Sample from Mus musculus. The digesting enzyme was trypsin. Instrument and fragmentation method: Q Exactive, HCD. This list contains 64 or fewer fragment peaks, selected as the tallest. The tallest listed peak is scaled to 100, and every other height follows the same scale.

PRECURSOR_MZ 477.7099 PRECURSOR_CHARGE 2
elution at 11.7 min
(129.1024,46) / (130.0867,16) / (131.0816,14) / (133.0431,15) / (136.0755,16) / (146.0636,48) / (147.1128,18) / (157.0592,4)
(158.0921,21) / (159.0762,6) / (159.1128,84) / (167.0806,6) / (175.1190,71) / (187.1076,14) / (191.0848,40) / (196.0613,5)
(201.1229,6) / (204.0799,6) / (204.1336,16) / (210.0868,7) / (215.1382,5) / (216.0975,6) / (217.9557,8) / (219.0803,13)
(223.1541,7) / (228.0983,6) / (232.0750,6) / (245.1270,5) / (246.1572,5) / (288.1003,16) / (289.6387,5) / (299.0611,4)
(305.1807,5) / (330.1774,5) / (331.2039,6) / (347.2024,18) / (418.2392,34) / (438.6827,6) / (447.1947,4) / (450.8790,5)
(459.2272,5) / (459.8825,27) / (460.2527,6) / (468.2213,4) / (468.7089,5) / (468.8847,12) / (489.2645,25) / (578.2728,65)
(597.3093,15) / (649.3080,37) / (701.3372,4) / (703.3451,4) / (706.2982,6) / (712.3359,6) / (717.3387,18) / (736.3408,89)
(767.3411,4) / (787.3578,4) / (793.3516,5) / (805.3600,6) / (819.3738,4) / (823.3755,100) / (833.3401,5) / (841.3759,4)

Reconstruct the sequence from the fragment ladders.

Since the precursor at m/z 477.7099 has charge 2+, its neutral mass is 953.405 Da.

We read the y series from the C-terminus, starting from water plus a proton (19.018):
y1 175.1190: +156.1012 = R
y2 246.1572: +71.0382 = A
y3 347.2024: +101.0452 = T
y4 418.2392: +71.0368 = A
y5 578.2728: +160.0336 = C(+57.02)
y6 649.3080: +71.0352 = A
y7 736.3408: +87.0328 = S
y8 823.3755: +87.0347 = S
End of the y ladder to MH+: 131.04 = M

The matched sequence, MSSAC[Carbamidomethyl]ATAR, has a theoretical mass of 953.406 Da.

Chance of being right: 99%
Peak labels:
ion	m/z
SA-28 internal	131.0816
C(cam) immonium	133.0431
y1-17	158.0921
SA internal	159.0762
y1	175.1190
a2	191.0848
AC[Carbamidomethyl]-28 internal	204.0799
b2	219.0803
AC[Carbamidomethyl] internal	232.0750
y2	246.1572
b3-18	288.1003
y5^2+	289.6387
y3-17	330.1774
y3	347.2024
y4	418.2392
prec-18^2+	468.7089
y5	578.2728
y6	649.3080
y7	736.3408
y8-18	805.3600
y8	823.3755